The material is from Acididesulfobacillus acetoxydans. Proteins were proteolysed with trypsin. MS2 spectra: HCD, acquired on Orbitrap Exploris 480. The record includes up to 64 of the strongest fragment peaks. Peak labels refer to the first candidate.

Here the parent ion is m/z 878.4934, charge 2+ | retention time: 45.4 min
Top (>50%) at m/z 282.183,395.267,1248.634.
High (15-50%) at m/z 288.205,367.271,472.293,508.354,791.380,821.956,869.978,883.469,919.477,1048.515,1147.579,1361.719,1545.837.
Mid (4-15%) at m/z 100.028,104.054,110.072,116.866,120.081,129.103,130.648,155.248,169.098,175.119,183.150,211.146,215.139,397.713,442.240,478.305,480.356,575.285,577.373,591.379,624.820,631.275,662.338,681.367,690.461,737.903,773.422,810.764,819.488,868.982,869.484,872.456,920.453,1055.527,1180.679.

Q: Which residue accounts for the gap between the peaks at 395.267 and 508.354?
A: For a gap of 113.087, the match is leucine or isoleucine (L/I), with residue mass 113.084.

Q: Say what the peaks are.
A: 175.119: y1 +R, 288.205: y2 +L, 662.338: y5 +MNE, 791.380: y6 +E, 919.477: y7 +K, 1048.515: y8 +E, 1147.579: y9 +V, 1248.634: y10 +T, 624.820: y10++, 1361.719: y11 +I, 681.367: y11++, 737.903: y12++ +L, 1545.837: y13 +A, 773.422: y13++, 821.956: y14++ +P, 211.146: b2 +LP, 282.183: b3 +A, 395.267: b4 +L, 508.354: b5 +I, 690.461: b7-H2O, 183.150: a2, 367.271: a4, 480.356: a5, 869.484: precursor-H2O++, 869.978: precursor-NH3++, 169.098: internal PA, 215.139: internal IT, 104.054: imm M

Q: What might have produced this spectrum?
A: LPALITVEKEMNELR - near certain, 99%

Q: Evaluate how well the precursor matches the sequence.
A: m/z (calc) = 878.4873; error = +6.9 ppm.

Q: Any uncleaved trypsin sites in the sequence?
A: No cut occurred after K9, so the count is 1.

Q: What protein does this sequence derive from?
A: Electron transfer flavoprotein small subunit (DEACI_2541, A0A8S0WZA0), residues 175 to 189.

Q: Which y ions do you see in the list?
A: y1, y2, y5, y6, y7, y8, y9, y10, y11, y12, y13 and y14.